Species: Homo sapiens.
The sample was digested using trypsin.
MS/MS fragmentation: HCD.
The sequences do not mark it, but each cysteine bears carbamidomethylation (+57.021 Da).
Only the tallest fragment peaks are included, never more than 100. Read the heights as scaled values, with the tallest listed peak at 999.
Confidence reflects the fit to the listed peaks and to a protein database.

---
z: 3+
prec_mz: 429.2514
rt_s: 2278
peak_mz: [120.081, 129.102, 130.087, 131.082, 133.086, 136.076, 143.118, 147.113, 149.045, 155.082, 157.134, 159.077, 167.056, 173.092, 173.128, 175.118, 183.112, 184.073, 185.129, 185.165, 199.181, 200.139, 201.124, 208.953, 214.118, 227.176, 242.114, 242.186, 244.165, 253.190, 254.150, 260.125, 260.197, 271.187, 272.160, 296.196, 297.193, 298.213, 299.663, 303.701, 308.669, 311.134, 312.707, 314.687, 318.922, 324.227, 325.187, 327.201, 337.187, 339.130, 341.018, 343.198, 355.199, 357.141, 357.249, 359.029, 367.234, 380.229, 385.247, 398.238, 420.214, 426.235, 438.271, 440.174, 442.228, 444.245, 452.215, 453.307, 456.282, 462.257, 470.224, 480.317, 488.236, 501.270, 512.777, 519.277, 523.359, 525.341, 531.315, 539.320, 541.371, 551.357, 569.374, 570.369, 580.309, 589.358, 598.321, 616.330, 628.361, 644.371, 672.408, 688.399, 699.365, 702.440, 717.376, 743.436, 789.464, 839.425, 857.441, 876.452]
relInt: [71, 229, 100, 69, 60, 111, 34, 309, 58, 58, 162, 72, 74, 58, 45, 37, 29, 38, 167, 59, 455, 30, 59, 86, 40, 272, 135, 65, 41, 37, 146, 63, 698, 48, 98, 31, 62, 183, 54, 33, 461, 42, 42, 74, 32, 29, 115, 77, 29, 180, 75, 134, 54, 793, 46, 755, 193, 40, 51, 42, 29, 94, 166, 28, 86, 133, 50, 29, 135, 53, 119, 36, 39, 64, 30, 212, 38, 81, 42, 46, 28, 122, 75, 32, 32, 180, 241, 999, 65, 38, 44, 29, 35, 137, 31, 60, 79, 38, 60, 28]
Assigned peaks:
  147.113 y_1
  260.197 y_2
  462.257 y_4
  519.277 y_5
  616.330 y_6
  308.669 y_6²⁺
  717.376 y_7
  227.176 b_2
  298.213 b_3
  129.102 y_1-H2O
  130.087 y_1-NH3
  242.186 y_2-H2O
  444.245 y_4-H2O
  501.270 y_5-H2O
  598.321 y_6-H2O
  299.663 y_6-H2O²⁺
  699.365 y_7-H2O
  857.441 y_9-H2O
  480.317 b_5-H2O
  551.357 b_6-H2O
  199.181 a_2
  242.114 internal PGS
  254.150 internal ALS-H2O
  260.125 internal SAT
  272.160 internal ALS
  343.198 internal ALSA
  357.141 internal PGSD
  385.247 internal LALS
  470.224 internal PGSDI
Plausible peptides:
* ILALSATPGSDIK (99%)
Mods: none; Calculated mass: 1284.7289 Da; Precursor mass error: +2.7 ppm; Bonds covered: 8 of 12; Protein match: Fanconi anemia group M protein (FANCM, Q8IYD8); Residues: 241-253; Precursor neutral mass: 1284.732 Da; Order taken from the database: L4-A6, S10-D11